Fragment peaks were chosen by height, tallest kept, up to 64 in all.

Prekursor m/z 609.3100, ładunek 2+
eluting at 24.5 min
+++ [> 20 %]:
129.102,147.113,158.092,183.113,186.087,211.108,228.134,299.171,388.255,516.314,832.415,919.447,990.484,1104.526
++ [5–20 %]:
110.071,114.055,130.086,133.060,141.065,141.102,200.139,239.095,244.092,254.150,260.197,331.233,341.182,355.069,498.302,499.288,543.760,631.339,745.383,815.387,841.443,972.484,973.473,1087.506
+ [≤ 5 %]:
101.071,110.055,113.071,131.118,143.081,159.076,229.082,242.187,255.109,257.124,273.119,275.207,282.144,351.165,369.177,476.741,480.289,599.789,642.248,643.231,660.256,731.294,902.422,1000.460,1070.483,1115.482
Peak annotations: 101.071: Q immonium, 129.102: y1-H2O, 130.086: y1-NH3, 141.065: internal AS-H2O, 147.113: y1, 158.092: internal NA-CO, 159.076: internal AS, 186.087: internal NA, 200.139: a2, 211.108: b2-NH3, 228.134: b2, 242.187: y2-H2O, 244.092: internal DQ, 255.109: internal NAS-H2O, 257.124: internal QGA, 260.197: y2, 273.119: internal NAS, 282.144: b3-NH3, 299.171: b3, 331.233: y3, 369.177: b4-NH3, 388.255: y4, 499.288: y5-NH3, 516.314: y5, 543.760: y11-H2O++, 631.339: y6, 745.383: y7, 815.387: y8-NH3, 832.415: y8, 902.422: y9-NH3, 919.447: y9, 990.484: y10, 1087.506: y11-NH3, 1104.526: y11
Sequence: INASSNDQGALK (99%)
Modifications: none | Molecular formula: C49H84N16O20 | Calculated mass: 1216.6048 Da | Precursor error: +0.5 ppm | Matched intensity: 79% | Protein: U3 small nucleolar ribonucleoprotein protein MPP10 (Dmel\CG13097, Q9VLK1) | Measured neutral mass: 1216.605 Da | Order not fixed by the main ion series: none

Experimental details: This sample is of Drosophila melanogaster origin. The proteins underwent trypsin digestion. MS instrument: Q Exactive | fragmentation: HCD.